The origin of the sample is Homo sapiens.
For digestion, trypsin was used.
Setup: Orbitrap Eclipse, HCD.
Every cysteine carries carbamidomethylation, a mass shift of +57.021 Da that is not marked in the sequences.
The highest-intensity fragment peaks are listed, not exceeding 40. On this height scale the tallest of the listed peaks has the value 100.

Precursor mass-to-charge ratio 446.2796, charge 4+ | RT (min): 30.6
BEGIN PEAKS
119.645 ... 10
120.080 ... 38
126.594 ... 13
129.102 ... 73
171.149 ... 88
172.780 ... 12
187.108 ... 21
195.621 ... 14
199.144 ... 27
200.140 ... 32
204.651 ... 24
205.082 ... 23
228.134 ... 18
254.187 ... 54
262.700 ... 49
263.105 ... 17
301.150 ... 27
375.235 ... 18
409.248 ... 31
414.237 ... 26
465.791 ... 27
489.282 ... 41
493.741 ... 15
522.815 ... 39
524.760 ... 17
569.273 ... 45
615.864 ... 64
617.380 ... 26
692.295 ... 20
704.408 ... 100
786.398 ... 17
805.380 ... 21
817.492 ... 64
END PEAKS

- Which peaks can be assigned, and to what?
  129.102 [b(2)^2+] | 187.108 [internal-VS] | 200.140 [internal-NL-CO] | 228.134 [internal-NL] | 301.150 [internal-SVN] | 375.235 [y(3)] | 409.248 [y(7)^2+] | 414.237 [internal-SVNL] | 465.791 [y(8)^2+] | 489.282 [y(4)] | 522.815 [y(9)^2+] | 615.864 [y(11)^2+] | 617.380 [y(5)] | 704.408 [y(6)] | 817.492 [y(7)]

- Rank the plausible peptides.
  1) KKVPVSVNLLSKNLSR | 99%

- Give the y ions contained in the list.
  y3, y4, y5, y6, y7, y8, y9 and y11.

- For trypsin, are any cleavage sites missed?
  After K1, K2 and K12; 3 in total.

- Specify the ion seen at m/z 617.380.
  m/z 617.380 is due to y(5), that is, the last 5 residues (KNLSR), charge 1+.